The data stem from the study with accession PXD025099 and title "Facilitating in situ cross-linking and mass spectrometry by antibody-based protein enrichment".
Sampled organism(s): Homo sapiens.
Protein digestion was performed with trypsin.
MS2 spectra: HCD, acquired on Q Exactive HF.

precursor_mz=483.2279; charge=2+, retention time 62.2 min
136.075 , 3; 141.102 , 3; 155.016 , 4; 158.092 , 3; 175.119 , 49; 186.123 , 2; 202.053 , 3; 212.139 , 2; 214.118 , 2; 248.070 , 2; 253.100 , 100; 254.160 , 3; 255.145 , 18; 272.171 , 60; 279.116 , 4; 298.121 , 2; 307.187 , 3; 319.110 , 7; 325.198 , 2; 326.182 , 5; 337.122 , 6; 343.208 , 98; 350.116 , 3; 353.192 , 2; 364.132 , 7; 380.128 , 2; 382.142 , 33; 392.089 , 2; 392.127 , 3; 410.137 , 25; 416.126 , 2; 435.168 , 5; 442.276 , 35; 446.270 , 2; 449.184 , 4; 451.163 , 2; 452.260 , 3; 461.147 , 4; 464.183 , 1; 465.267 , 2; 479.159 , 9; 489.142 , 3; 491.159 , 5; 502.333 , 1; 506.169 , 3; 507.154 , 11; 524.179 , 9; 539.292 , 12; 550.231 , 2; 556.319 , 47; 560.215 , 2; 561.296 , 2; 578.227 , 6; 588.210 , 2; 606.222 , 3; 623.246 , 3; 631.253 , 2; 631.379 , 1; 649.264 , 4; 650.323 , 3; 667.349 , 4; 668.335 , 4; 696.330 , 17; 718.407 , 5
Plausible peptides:
- WSGYEAPR	moderate
Measured neutral mass: 964.441 Da
Marked peaks: y1 175.119; y2 272.171; y3 343.208; b5 623.246; y1-NH3 158.092; y2-H2O 254.160; y2-NH3 255.145; y3-H2O 325.198; y3-NH3 326.182; Imm-Y 136.075